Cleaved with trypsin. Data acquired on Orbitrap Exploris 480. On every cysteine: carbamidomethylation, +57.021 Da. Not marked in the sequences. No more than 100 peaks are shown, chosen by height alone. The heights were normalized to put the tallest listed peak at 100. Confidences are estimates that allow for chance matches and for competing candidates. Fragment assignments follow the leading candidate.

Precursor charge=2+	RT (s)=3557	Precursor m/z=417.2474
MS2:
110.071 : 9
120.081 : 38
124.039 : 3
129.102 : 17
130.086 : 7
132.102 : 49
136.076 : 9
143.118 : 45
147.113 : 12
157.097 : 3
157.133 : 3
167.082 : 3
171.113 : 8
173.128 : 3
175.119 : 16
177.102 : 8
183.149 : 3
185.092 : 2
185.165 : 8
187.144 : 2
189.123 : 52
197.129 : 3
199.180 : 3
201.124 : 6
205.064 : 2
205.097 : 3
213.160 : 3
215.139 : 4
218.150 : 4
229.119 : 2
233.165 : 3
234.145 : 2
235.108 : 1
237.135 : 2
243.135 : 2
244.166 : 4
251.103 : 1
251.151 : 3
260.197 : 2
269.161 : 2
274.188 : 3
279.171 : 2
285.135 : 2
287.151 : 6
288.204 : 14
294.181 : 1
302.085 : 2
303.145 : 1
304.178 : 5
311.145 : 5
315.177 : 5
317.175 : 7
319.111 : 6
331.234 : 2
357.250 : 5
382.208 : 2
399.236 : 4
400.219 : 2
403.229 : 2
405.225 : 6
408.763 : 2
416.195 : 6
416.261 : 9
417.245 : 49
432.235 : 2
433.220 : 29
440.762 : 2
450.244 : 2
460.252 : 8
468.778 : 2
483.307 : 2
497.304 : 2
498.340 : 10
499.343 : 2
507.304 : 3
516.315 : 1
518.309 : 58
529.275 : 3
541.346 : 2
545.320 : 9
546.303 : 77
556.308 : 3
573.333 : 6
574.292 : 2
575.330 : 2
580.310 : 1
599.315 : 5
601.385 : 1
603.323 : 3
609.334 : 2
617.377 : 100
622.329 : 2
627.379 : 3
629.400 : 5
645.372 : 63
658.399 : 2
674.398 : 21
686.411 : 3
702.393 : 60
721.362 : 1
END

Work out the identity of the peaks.
y(1) +L at 132.102 | y(2) +G at 189.123 | b(2) +FR at 304.178 | b(3) +E at 433.220 | b(4) +I at 546.303 | b(5) +V at 645.372 | b(6) +G at 702.393 | y(2)-H2O at 171.113 | b(2)-NH3 at 287.151 | b(4)-NH3 at 529.275 | a(3) at 405.225 | a(4) at 518.309 | a(5) at 617.377 | a(6) at 674.398 | prec++ at 417.245 | int(VG-CO) at 129.102 | int(VG) at 157.097 | int(IV-CO) at 185.165 | int(IV) at 213.160 | int(EI-CO) at 215.139 | int(EI) at 243.135 | int(REI) at 399.236 | imm F at 120.081

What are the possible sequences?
{"FREIVGL": "secure"}